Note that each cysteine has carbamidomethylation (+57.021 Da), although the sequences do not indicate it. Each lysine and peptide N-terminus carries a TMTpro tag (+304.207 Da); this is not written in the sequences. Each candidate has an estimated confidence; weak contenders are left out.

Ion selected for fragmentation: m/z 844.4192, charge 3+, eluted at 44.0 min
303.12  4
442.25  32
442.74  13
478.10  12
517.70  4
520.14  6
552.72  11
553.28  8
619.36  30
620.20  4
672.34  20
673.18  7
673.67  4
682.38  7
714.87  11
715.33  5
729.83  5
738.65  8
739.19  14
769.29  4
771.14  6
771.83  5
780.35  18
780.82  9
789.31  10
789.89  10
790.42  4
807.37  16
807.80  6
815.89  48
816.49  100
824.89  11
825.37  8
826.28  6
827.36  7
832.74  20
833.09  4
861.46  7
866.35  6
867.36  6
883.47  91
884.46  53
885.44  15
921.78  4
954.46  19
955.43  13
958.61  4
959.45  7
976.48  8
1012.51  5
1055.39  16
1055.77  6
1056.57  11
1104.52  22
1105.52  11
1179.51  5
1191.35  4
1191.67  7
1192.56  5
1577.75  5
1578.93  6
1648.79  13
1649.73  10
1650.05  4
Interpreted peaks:
884.46,y8
442.74,y8²⁺
955.43,y9
478.10,y9²⁺
619.36,b4
861.46,b6
976.48,b7
1104.52,b9
552.72,b9²⁺
1191.67,b10
789.31,b14²⁺
824.89,b15²⁺
866.35,y8-H2O
715.33,b5-H2O
959.45,b7-NH3
815.89,b15-H2O²⁺
780.35,b14-H2O²⁺ or b14-NH3²⁺
620.20,b4 13C
885.44,y8 13C
1105.52,b9 13C
1192.56,b10 13C
Best match: GSAVNQDGASNGLTAPNGPSQER 90%
Modifications: only the fixed ones; Monoisotopic mass: 2530.2333 Da; Matched intensity: 37%; Precursor neutral mass: 2530.236 Da; Residues whose order the peaks leave open: G1-V4, N5-Q6, G8-A9, N11-T14, P16-R23

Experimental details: Species of origin: Streptomyces formicae. Recorded for this sample: material: whole-cell biomass; medium: SFM agar; time: 5 days growth. Proteins were cut into peptides with trypsin. How were the spectra acquired? On Orbitrap Eclipse, using CID. MS2 resolution: low (0.5 m/z tolerance).